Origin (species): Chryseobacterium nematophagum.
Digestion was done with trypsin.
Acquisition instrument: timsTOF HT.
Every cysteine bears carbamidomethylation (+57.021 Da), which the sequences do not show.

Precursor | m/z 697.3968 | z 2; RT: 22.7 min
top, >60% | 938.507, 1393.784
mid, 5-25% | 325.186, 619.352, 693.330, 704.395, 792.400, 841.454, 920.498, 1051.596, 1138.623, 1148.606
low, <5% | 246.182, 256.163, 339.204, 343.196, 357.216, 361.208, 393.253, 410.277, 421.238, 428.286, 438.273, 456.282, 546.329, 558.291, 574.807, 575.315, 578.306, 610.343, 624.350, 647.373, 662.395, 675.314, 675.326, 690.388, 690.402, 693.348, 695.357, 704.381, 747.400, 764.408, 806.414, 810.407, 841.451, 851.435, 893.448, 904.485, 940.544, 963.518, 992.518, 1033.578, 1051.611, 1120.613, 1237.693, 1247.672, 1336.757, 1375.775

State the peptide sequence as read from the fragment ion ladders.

Converting the precursor at m/z 697.3968 (2+) to neutral mass gives 1392.779 Da.

The y series goes from the C-terminus, and its starting value is water plus a proton (19.018):
y2 246.182: +227.164 = a gap that may be K + V (this step gives no order)
y3 361.208: +115.026 = D
y5 546.329: +185.121 = a gap that may be G + K (this step gives no order)
y6 647.373: +101.044 = T
y7 704.395: +57.022 = G
y8 841.454: +137.059 = H
y9 938.507: +97.053 = P
y10 1051.596: +113.089 = L/I
y11 1138.623: +87.027 = S
y12 1237.693: +99.070 = V
y13 1336.757: +99.064 = V
Remaining mass between the last y ion and MH+: 57.03 = G

Reading from the N-terminal end, the b series starts at a proton (1.007):
b? 256.163: +255.156 = a gap that may be R + V (this step gives no order)
b? 343.196: +87.033 = S
b? 456.282: +113.086 = L/I
b? 690.388: +234.106 = a gap that may be A + Y, or F + S, or H + P (this step gives no order)
b? 1033.578: +343.190 = an unresolved gap
b? 1148.606: +115.028 = D
b? 1247.672: +99.066 = V
From the last b ion up to MH+ less water: 128.10 = K

Combined: GVVSLPHGT<gap 185.121>DVK. These steps give only the mass of each gap. L = Leu or Ile.

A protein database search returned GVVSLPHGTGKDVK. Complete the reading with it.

185.121 Da is GK, whose residues add up to 185.116.
The whole peptide comes to 1392.773 Da, against 1392.779 measured.

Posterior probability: 99%
Identified fragments: y2 = 246.182, b3 = 256.163, b4-18 = 325.186, b4 = 343.196, y3 = 361.208, a5 = 428.286, b5-18 = 438.273, b5 = 456.282, y5 = 546.329, b12(2+) = 574.807, b12(2+) isotope = 575.315, int PHGTGK = 578.306, y12-18(2+) = 610.343, y12(2+) = 619.352, b13(2+) = 624.350, y6 = 647.373, a7 = 662.395, b7 = 690.388, y7 = 704.395, y8 = 841.454, y9-18 = 920.498, y9 = 938.507, b11 = 1033.578, y10 = 1051.596, y11-18 = 1120.613, y11 = 1138.623, b12 = 1148.606, y12 = 1237.693, b13 = 1247.672, y13 = 1336.757, parent = 1393.784